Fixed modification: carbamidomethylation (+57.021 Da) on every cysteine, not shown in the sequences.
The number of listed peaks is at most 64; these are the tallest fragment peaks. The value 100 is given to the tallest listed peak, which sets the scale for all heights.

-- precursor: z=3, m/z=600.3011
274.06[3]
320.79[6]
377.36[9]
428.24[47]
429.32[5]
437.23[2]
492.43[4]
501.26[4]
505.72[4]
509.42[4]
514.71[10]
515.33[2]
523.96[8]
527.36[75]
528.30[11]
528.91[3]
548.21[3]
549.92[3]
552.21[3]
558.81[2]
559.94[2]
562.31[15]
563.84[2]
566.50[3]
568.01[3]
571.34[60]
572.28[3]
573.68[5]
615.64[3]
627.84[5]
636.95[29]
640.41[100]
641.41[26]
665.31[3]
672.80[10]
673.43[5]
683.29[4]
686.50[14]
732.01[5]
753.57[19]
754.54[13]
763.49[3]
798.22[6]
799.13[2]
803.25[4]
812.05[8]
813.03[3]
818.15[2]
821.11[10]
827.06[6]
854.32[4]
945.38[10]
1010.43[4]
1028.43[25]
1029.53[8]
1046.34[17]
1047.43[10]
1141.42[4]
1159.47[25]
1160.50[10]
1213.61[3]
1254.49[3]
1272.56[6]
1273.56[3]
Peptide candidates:
1. GTDYDMDFTLLVPALK (confidence 0.99)
Formula: C82H127N17O26S | Theoretical neutral mass: 1797.8859 Da | Bonds covered: 12 of 15 | Stretches of unproven order: G1-T2, P13-L15
Peak annotations: 274.06 (b3) | 320.79 (y6++) | 377.36 (y7++) | 428.24 (y4) | 429.32 (y4 13C) | 437.23 (b4) | 501.26 (y9++) | 509.42 (y5-H2O) | 514.71 (b9-H2O++) | 527.36 (y5) | 528.30 (y5 13C) | 552.21 (b5) | 558.81 (y10++) | 571.34 (b10-H2O++) | 627.84 (b11-H2O++) | 636.95 (b11++) | 640.41 (y6) | 641.41 (y6 13C) | 665.31 (b6-H2O) | 672.80 (y12-H2O++) | 683.29 (b6) | 686.50 (b12++) | 753.57 (y7) | 763.49 (y13++) | 798.22 (b7) | 799.13 (b7 13C) | 821.11 (y14++) | 827.06 (b15++) | 945.38 (b8) | 1028.43 (b9-H2O) | 1029.53 (b9-H2O 13C) | 1046.34 (b9) | 1047.43 (b9 13C) | 1141.42 (b10-H2O) | 1159.47 (b10) | 1160.50 (b10 13C) | 1272.56 (b11) | 1273.56 (b11 13C)

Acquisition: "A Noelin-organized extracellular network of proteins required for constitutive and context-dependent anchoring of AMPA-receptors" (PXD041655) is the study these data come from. Species in the dataset: Mus musculus and Rattus norvegicus. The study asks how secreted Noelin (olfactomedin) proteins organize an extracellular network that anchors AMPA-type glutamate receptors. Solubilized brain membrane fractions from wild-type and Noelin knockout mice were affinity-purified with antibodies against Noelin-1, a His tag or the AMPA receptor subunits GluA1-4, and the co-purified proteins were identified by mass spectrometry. The sample: method: Orbitrap Elite, nanoLC-MS/MS, CID top-10, positive; genotype: wild type; treatment: affinity purification with anti-GluA1-4 antibody mix. Digestion protease: trypsin. Fragmentation type: CID. Fragment masses are of low resolution, good to about 0.5 m/z.